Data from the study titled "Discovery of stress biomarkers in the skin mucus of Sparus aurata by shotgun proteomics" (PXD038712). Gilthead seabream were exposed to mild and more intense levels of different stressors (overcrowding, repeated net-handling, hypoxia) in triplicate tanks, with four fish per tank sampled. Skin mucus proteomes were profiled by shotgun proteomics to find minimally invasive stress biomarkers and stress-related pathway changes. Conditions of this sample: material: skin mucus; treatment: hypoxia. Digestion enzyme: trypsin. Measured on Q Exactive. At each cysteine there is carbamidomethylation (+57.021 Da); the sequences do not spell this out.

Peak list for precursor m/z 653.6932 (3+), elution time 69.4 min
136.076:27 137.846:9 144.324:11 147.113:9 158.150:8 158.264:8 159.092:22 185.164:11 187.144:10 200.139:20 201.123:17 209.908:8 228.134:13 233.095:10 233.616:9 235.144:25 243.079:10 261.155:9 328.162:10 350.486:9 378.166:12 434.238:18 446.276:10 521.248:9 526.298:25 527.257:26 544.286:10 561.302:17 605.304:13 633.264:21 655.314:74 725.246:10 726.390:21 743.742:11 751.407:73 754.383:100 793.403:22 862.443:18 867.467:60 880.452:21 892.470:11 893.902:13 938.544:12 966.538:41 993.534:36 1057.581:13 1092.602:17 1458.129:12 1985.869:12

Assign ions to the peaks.
147.113 y1+
526.298 y4+
751.407 y6+
880.452 y7+
993.534 y8+
1092.602 y9+
527.257 b4+
655.314 b5+
328.162 b5++
754.383 b6+
867.467 b7+
434.238 b7++
966.538 b8+
862.443 y7-H2O+
726.390 a6+
938.544 a8+
200.139 internal QV-CO
228.134 internal QV
605.304 internal PQHEL

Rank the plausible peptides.
(ac)-ARQEQVLVLEPQHELK
Posterior probability: 99%

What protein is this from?
VAMP associated protein B and C (VAPB, A0A671VWK3), residues 2 to 17.